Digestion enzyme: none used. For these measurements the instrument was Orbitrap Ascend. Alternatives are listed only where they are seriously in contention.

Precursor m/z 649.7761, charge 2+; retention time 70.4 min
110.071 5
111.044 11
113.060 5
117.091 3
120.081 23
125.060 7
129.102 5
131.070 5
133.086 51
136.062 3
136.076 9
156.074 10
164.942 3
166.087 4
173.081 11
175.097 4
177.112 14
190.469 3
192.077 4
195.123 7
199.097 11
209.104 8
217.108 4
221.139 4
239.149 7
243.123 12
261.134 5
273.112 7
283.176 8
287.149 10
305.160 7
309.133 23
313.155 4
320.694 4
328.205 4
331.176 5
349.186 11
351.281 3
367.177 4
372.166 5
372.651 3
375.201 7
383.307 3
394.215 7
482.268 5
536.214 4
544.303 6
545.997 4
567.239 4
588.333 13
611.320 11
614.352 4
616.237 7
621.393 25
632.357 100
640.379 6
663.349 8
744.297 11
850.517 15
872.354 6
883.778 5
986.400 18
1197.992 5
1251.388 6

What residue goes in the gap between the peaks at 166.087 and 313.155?
Gap 147.068: phenylalanine (F), residue mass 147.068.

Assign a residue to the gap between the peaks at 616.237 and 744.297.
Observed 128.060, residue mass 128.059, matched to glutamine (Q).

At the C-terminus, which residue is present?
It is phenylalanine (F).

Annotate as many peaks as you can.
{"imm. H": 110.071, "imm. F": 120.081, "imm. Y": 136.076, "y1": 166.087, "b2": 209.104, "y2": 313.155, "b3": 372.166, "b6++": 372.651, "b9++": 567.239, "b5": 616.237, "b6": 744.297, "b7": 872.354, "b8": 986.400}

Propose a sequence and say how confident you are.
AHYDEQQNFF
Confidence: 0.99
Could also be: n/a

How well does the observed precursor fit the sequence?
Theory gives m/z 649.7755; the error is then +1.0 ppm.

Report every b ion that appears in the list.
b2, b3, b5, b6, b7, b8 and b9.

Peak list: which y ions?
y1 and y2.

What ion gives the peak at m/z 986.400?
That's b8 at m/z 986.400, in other words the first 8 residues (AHYDEQQN), charge 1+.